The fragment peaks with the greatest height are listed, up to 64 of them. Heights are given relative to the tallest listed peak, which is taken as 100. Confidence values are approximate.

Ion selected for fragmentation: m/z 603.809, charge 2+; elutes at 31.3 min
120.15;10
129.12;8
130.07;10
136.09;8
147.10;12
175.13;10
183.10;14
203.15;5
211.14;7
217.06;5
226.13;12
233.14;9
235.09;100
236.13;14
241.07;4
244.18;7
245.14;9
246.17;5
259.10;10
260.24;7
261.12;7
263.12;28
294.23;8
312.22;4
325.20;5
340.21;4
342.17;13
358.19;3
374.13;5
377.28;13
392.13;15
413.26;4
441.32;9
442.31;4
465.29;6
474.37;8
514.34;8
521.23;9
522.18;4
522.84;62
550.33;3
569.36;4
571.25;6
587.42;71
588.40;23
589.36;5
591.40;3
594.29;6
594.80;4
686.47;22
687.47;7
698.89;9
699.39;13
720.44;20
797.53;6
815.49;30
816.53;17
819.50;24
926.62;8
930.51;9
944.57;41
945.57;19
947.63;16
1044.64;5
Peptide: DFEEVPIMVK
Certainty: confident, 99%
Share of listed intensity explained: 57%; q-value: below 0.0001; Protein match: Aconitate hydratase (Nmar_1482, A9A4S4); Location: 554-563; Residues the ladder does not order: D1-F2, P6-I7, M8-V9
Matched peaks:
mz,ion
120.15,immonium F
129.12,y1-H2O
130.07,y1-NH3
147.10,y1
235.09,a2
245.14,b2-H2O
263.12,b2
294.23,y5^2
374.13,b3-H2O
377.28,y3
392.13,b3
521.23,b4
569.36,y5-H2O
587.42,y5
588.40,y5 isotope
594.80,precursor-H2O^2
686.47,y6
687.47,y6 isotope
699.39,b6-H2O
797.53,y7-H2O
815.49,y7
816.53,y7 isotope
926.62,y8-H2O
944.57,y8
945.57,y8 isotope

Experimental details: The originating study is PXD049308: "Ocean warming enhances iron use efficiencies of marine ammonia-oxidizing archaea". Source organism: Nitrosopumilus maritimus SCM1. Mid-exponential cells; proteins extracted by modified bead-beating method, trypsin digested; LC-MS/MS on Dionex nanoLC coupled to Thermo Orbitrap Fusion. Sample conditions: strain: SCM1; material: whole cells; medium: trace metal clean medium with 1 mM ammonia. Cleavage enzyme: trypsin. Run on Orbitrap Fusion. Low-resolution MS/MS; allow 0.5 m/z on fragment masses.